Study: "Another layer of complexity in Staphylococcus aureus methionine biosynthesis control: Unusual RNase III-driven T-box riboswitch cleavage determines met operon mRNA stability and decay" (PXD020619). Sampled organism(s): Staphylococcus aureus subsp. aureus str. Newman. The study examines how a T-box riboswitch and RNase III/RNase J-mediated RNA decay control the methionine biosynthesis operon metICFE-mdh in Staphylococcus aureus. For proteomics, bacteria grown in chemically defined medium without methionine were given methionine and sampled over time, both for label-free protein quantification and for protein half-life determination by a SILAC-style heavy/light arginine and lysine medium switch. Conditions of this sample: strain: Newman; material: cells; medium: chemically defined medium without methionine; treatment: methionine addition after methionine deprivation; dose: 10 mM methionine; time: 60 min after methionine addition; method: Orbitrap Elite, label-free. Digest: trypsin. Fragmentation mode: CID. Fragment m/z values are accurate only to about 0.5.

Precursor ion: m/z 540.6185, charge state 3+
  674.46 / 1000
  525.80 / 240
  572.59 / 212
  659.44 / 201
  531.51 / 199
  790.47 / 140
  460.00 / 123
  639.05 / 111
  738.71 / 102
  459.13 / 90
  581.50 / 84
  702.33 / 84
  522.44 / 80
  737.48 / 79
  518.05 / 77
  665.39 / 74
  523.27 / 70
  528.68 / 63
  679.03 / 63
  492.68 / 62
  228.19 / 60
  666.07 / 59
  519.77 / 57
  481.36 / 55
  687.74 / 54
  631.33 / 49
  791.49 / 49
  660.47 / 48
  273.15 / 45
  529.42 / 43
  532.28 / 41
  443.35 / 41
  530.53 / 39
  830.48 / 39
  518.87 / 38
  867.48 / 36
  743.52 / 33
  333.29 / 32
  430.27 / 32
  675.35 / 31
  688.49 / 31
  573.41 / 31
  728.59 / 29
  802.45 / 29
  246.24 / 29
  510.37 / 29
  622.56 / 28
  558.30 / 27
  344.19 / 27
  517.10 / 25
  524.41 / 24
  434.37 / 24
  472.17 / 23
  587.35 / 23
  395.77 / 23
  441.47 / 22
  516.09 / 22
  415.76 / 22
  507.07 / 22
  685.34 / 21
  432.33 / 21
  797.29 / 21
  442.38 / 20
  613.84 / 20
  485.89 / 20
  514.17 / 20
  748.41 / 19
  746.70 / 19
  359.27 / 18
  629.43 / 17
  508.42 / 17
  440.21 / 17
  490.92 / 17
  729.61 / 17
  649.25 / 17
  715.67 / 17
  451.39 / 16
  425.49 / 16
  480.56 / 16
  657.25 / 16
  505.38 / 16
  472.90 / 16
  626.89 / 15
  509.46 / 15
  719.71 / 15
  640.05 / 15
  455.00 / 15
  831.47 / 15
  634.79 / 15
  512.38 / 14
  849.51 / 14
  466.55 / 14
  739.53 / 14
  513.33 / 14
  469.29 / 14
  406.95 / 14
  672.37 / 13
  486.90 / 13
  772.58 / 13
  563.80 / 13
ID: (cam)-SKADQDKMTQALVK
Estimated probability: 70%
Alternatives: SK(cam)ADQDKMTQALVK - 15%
The peaks do not settle the modification site.
Organism: Staphylococcus aureus | Precursor neutral mass: 1618.834 Da
Identified fragments, assuming the first:
- 674.46: y12++
- 572.59: y10-H2O++
- 659.44: y6
- 790.47: y7
- 460.00: y8++
- 639.05: y11++
- 738.71: y13++
- 459.13: b4 or b12+++
- 581.50: y10++
- 702.33: b6
- 791.49: y7 isotope
- 660.47: y6 isotope
- 273.15: b2
- 830.48: b7
- 430.27: y4
- 246.24: y2
- 558.30: y5
- 344.19: b3
- 831.47: b7 isotope